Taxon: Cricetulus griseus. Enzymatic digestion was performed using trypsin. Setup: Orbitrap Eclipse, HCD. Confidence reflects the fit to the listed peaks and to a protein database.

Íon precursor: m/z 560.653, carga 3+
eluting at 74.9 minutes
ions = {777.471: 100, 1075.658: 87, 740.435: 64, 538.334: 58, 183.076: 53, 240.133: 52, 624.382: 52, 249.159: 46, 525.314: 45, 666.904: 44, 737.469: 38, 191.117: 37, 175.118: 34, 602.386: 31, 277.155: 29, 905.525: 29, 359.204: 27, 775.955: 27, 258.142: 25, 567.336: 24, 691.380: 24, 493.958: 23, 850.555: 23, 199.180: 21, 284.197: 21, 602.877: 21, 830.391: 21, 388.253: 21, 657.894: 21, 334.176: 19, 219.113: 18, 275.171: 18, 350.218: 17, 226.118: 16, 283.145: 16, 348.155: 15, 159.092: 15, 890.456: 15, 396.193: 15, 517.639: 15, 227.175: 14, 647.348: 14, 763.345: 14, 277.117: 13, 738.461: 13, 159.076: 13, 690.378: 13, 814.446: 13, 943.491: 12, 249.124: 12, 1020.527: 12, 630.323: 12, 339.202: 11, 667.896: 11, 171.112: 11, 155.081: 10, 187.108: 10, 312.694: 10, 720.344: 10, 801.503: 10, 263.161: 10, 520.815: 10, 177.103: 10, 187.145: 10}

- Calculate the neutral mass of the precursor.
  Subtract 1.00728 from the m/z and multiply the result by 3: 1678.937 Da.

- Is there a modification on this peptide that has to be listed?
  Yes, the peptide has acetylation on the N-terminus.

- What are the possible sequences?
  (+42.01)-SAFEKPQIIVHIQK
Probability: 0.99
Other contenders: none

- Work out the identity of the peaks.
  y9	1075.66
y12^2	740.44
y9^2	538.33
b2-H2O	183.08
y5	624.38
y4	525.31
y11^2	666.90
y6	737.47
int. AF-CO	191.12
y10^2	602.39
y13^2	775.96
y2-NH3	258.14
y12^3	493.96
y7	850.56
int. II-CO	199.18
b7	830.39
y3	388.25
y11-H2O^2	657.89
int. AF	219.11
y2	275.17
int. IVH	350.22
int. PQ	226.12
b3	348.16
y13^3	517.64
int. II	227.18
int. FE	277.12
b8	943.49
int. FE-CO	249.12
int. PQI	339.20
y5^2	312.69
y4^2	263.16